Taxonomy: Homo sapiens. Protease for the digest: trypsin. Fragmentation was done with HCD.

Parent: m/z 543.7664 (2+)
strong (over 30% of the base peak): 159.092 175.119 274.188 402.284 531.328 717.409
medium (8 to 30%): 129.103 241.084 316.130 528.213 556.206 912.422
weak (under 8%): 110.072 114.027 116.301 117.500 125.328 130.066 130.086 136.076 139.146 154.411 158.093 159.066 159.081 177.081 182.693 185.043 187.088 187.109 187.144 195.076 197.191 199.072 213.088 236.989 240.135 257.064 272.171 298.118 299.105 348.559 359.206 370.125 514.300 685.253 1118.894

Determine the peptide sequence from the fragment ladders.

Precursor m/z = 543.7664, charge = 2+, neutral mass = 1085.518 Da.

With water plus a proton (19.018) as the starting point, the y ladder from the C-terminus reads:
y1 175.119: +156.101 = R
y2 274.188: +99.069 = V
y3 402.284: +128.096 = K
y4 531.328: +129.044 = E
y5 717.409: +186.081 = W
From: last y ion; to: whole peptide (MH+); difference: 369.12 = an unresolved gap

b ladder from the N-terminus, baseline proton = 1.007:
b(n) 241.084: +240.077 = an unresolved gap
b(n) 370.125: +129.041 = E
b(n) 556.206: +186.081 = W
b(n) 685.253: +129.047 = E
b(n) 912.422: +227.169 = possibly K + V (order not shown)
Last b ion to MH+ minus water: 156.09 = R

Partial sequence: [240.077 Da]EWEKVR.

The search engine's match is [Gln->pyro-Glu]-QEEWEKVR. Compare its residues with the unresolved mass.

The gap of 240.077 is [Gln->pyro-Glu]-QE, calculated 240.075.
Peptide mass: 1085.514 Da (calculated).

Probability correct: 99%
Peaks accounted for: 158.093 (y1-NH3), 159.092 (Imm-W), 175.119 (y1), 213.088 (a2), 241.084 (b2), 274.188 (y2), 298.118 (internal EW-H2O), 316.130 (internal EW), 359.206 (y5²⁺), 370.125 (b3), 402.284 (y3), 514.300 (y4-NH3), 528.213 (a4), 531.328 (y4), 556.206 (b4), 685.253 (b5), 717.409 (y5), 912.422 (b7)